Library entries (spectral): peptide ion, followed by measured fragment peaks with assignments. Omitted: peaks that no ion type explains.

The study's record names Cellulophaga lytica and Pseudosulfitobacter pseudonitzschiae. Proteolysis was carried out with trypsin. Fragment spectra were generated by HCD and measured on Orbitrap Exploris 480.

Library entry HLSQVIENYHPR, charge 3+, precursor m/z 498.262
```
928.464 : 40 = y7
921.476 : 12 = b8
815.380 : 92 = y6
798.352 : 30 = y6-NH3
797.374 : 18 = y6-H2O
686.339 : 56 = y5
678.400 : 19 = b6
572.292 : 26 = y4
565.310 : 100 = b5
537.316 : 15 = a5
466.241 : 69 = b4
409.232 : 32 = y3
272.171 : 48 = y2
251.151 : 37 = b2
223.156 : 27 = a2
216.098 : 21 = int SQ
175.119 : 66 = y1
136.076 : 55 = imm Y
110.071 : 60 = imm H
102.055 : 14 = imm E
101.071 : 13 = imm Q
```
Posterior probability: 0.99

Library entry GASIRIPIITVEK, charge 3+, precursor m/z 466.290
```
894.577 : 11 = y8-H2O
808.507 : 25 = b8
799.499 : 14 = y7
790.493 : 6 = b8-H2O
780.508 : 9 = a8
702.437 : 11 = y6
634.901 : 100 = y11++
626.398 : 5 = y11-H2O++ isotope
625.896 : 5 = y11-H2O++
598.369 : 26 = b6
591.384 : 18 = y10++
589.356 : 59 = y5
580.358 : 6 = b6-H2O
570.372 : 9 = a6
534.841 : 8 = y9++
485.283 : 30 = b5
476.272 : 54 = y4
470.306 : 8 = int SIRI
404.758 : 4 = b8++
400.249 : 10 = y7++
375.224 : 22 = y3
357.223 : 9 = int SIR
348.214 : 34 = b7++
339.208 : 15 = b7-H2O++
330.167 : 4 = int TVE
299.688 : 6 = b6++
295.183 : 4 = y5++
276.155 : 30 = y2
258.145 : 23 = y2-H2O
243.146 : 4 = b5++
234.141 : 4 = b5-H2O++
215.140 : 5 = int IT
211.145 : 5 = int IP
201.125 : 9 = int SI
197.130 : 6 = int IT-H2O
183.149 : 9 = int IP-CO
173.129 : 9 = int SI-CO
147.113 : 22 = y1
130.086 : 11 = y1-NH3
129.102 : 16 = y1-H2O
129.066 : 35 = b2
101.071 : 67 = a2
```
Posterior probability: 0.99